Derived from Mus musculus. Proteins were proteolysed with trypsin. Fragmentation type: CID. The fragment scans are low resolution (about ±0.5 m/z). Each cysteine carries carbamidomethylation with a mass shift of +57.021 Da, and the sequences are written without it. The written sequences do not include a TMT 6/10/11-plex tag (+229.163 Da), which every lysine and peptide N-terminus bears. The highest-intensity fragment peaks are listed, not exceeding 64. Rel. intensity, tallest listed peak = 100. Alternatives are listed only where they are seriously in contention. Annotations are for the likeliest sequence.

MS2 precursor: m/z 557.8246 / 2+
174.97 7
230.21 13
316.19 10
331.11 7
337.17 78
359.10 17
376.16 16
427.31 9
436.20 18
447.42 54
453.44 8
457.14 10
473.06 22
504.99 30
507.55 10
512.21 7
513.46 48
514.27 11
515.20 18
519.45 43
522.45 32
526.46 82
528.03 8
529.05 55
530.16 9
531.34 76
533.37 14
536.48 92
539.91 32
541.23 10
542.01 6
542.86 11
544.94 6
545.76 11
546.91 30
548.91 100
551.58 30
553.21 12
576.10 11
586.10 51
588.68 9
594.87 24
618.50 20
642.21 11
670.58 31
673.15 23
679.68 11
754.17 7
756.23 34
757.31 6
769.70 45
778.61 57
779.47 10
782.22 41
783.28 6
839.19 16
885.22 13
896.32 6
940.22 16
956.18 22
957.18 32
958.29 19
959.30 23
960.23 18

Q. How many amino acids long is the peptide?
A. Length: 8 residues.

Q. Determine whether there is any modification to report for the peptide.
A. No.

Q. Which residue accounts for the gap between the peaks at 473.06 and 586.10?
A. The residue mass of leucine or isoleucine (L/I) is 113.08, which matches the gap of 113.04.

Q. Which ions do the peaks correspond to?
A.
| m/z | ion |
|---|---|
| 548.91 | prec-H2O++ |
| 529.05 | y5 |
| 586.10 | b3 |
| 782.22 | b5 |
| 756.23 | y7 |
| 473.06 | b2 |
| 359.10 | b1 |
| 940.22 | b7 |
| 839.19 | b6 |
| 642.21 | y6 |
| 530.16 | y5 13C |
| 331.11 | a1 |
| 512.21 | y5-NH3 |
| 754.17 | a5 |
| 174.97 | y1 |
| 757.31 | y7 13C |
| 783.28 | b5 13C |

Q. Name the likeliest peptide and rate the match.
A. ENLPVGTR, probability 99%

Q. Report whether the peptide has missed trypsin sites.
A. None.

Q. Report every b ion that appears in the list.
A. b1, b2, b3, b5, b6 and b7.

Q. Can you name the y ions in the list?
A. y1, y5, y6 and y7.

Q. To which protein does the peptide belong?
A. Protocadherin gamma-A4 (Pcdhga4, Q91XY4), residues 252 to 259 (shared; other genes: 1).